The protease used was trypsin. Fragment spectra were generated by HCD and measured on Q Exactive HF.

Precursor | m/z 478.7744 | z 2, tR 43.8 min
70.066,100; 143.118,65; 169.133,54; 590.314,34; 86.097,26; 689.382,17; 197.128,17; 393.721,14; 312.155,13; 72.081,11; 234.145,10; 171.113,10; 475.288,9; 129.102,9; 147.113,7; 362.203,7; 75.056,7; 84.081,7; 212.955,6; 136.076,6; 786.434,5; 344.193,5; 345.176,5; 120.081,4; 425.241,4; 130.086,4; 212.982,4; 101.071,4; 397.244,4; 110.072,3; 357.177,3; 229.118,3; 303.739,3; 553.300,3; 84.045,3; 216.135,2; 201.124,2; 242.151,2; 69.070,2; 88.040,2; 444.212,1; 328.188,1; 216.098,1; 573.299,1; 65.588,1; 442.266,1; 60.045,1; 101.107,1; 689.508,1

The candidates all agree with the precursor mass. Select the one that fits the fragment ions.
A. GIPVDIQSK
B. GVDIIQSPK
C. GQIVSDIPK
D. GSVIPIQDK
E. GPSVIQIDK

Best fit: A
Matches (b and y ions) = 9 for A, 1 for B, 1 for C, 1 for D and 1 for E.

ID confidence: 0.99
Matched peaks: y1 at 147.113, y2 at 234.145, y3 at 362.203, y4 at 475.288, y5 at 590.314, y6 at 689.382, y7 at 786.434, y7++ at 393.721, b2 at 171.113, y1-H2O at 129.102, y1-NH3 at 130.086, y2-H2O at 216.135, y3-H2O at 344.193, y3-NH3 at 345.176, a2 at 143.118, internal-PV-CO at 169.133, internal-PV at 197.128, internal-DI-CO at 201.124, internal-QS at 216.098, internal-DI at 229.118, internal-IQ at 242.151, internal-PVD at 312.155, internal-VDI at 328.188, internal-DIQ at 357.177, internal-IPVD at 425.241, internal-PVDIQ at 553.300, imm. S at 60.045, imm. P at 70.066, imm. V at 72.081, imm. Q-NH3 at 84.045, imm. K-NH3 at 84.081, imm. L/I at 86.097, imm. D at 88.040, imm. Q at 101.071, imm. K at 101.107